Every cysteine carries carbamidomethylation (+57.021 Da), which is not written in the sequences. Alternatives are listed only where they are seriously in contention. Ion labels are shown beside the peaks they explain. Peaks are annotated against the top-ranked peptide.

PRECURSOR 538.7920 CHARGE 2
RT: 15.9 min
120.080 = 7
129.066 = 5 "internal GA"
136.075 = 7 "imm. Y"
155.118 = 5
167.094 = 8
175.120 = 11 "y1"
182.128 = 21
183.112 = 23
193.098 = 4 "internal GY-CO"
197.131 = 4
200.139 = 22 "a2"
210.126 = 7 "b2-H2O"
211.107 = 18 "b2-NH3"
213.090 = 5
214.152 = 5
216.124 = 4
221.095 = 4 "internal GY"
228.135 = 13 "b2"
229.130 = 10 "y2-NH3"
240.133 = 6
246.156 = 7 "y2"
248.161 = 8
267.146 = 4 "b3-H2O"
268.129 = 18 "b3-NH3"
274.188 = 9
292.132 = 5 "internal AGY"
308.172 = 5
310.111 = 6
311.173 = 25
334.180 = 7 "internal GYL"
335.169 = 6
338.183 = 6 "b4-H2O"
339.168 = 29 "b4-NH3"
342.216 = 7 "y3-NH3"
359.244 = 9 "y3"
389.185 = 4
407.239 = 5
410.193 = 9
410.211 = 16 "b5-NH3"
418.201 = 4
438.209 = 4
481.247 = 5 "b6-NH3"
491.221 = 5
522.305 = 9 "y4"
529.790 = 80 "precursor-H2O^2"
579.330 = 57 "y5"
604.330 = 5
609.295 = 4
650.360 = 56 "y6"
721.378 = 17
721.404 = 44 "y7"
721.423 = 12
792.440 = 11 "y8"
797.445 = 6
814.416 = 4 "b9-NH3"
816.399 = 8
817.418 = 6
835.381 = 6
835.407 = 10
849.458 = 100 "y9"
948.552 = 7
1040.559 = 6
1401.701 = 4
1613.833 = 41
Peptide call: QVGAAAGYLAR
Posterior probability: 90%
Could also be: none found
Modifications: none
Bonds covered: 9 of 10
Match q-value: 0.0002

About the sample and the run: Protein cleavage by trypsin. MS/MS acquired on TripleTOF 5600.